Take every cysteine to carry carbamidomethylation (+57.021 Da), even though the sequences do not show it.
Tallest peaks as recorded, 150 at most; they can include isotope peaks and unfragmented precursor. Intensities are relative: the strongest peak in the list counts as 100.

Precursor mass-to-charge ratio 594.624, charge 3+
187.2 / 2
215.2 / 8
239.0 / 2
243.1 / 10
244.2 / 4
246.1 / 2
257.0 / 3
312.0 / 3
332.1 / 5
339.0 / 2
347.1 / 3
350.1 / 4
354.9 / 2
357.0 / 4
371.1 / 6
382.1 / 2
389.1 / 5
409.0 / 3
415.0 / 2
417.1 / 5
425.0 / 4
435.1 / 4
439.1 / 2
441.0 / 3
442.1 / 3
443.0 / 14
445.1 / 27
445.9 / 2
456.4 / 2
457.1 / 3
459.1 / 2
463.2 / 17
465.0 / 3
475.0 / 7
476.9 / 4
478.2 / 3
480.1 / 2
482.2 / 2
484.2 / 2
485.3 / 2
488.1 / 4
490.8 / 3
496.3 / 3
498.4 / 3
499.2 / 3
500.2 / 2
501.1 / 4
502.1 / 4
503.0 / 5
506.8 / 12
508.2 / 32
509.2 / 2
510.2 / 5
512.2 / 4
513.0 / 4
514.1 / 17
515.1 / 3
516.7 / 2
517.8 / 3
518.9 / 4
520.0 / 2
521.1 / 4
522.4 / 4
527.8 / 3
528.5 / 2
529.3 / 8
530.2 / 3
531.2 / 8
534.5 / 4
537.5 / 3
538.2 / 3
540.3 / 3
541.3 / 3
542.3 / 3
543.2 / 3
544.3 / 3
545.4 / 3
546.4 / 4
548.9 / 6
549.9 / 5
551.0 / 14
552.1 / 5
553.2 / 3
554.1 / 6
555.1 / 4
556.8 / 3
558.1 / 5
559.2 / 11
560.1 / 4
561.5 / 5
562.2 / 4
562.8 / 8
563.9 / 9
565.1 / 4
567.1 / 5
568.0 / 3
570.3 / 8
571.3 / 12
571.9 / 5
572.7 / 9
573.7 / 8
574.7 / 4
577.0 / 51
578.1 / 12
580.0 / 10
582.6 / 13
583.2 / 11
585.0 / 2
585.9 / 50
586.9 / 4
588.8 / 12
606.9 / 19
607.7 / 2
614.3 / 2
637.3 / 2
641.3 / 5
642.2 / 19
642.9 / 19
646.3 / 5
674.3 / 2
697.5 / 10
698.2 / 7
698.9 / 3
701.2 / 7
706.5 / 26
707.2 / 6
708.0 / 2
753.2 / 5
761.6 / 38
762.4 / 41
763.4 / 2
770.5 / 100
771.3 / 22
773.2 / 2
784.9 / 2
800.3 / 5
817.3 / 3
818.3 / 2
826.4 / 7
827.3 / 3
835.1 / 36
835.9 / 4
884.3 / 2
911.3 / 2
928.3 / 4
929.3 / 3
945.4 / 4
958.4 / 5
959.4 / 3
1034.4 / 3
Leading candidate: IEQQAAEQGWESLHR
Match confidence: near certain
Elemental formula: C76H116N24O26
Intensity explained: 27%
Backbone bonds with an ion: 7 of 14
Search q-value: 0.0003
Protein's organism: Escherichia coli
Order not fixed by the main ion series: A6-E7, G9-R15
Peak annotations:
* 443.0 = y7^2
* 506.8 = y8^2 +Q
* 606.9 = y10^2 +AE
* 642.2 = y11^2 +A
* 706.5 = y12^2 +Q
* 514.1 = y13^3 +Q
* 835.1 = y14^2 +E
* 243.1 = b2 +IE
* 371.1 = b3 +Q
* 499.2 = b4 +Q
* 570.3 = b5 +A
* 697.5 = y12-18^2
* 571.3 = y9^2 or b10^2
* 770.5 = y13^2 or b7
* 588.8 = precursor-18^3

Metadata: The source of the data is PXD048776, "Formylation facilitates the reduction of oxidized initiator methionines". Origin (species): Escherichia coli. The sample: method: C18 nanoLC, Orbitrap Fusion Lumos, positive mode, DDA CID. The digest was prepared with trypsin. Fragmentation by CID. Fragments were measured at unit resolution, so match them within 0.5 m/z.